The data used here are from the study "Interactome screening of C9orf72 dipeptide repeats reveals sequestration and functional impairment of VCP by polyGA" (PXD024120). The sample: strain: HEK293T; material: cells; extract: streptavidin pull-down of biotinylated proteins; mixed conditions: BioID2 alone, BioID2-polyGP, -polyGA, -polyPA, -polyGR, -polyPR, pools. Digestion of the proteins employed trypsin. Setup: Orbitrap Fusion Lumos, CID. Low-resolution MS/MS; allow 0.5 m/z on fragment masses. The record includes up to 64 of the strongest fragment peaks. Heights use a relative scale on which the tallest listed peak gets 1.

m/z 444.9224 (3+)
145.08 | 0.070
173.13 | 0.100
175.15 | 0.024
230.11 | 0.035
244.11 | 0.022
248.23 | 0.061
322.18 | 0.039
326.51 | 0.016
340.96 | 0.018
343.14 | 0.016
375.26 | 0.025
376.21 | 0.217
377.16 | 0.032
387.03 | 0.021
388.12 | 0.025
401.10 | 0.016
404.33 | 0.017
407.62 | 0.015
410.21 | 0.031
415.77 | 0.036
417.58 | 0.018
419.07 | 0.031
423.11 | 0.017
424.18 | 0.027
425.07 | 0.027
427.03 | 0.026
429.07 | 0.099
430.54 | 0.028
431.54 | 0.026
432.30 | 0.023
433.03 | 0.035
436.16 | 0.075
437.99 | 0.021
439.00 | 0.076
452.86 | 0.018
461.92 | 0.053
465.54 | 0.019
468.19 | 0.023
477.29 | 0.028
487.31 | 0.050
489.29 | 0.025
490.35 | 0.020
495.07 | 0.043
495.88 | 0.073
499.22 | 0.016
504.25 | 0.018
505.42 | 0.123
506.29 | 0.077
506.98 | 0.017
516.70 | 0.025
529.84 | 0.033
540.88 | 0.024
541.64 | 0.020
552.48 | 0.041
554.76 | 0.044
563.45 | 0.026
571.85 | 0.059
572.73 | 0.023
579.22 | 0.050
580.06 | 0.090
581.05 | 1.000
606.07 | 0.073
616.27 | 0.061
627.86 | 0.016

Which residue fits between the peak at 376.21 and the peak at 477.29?
Gap: 101.08 | Match: threonine (T) | Residue mass: 101.05

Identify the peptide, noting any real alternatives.
TAGLRPMETK[+229.1629] - high, 99%

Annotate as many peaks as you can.
a2+ = 145.08; b2+ = 173.13; b3+ = 230.11; y1+ = 376.21; y1+ M+1 = 377.16; b8++ = 429.07; y2+ = 477.29; y8++ = 581.05

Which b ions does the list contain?
b2, b3 and b8.

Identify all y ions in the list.
y1, y2 and y8.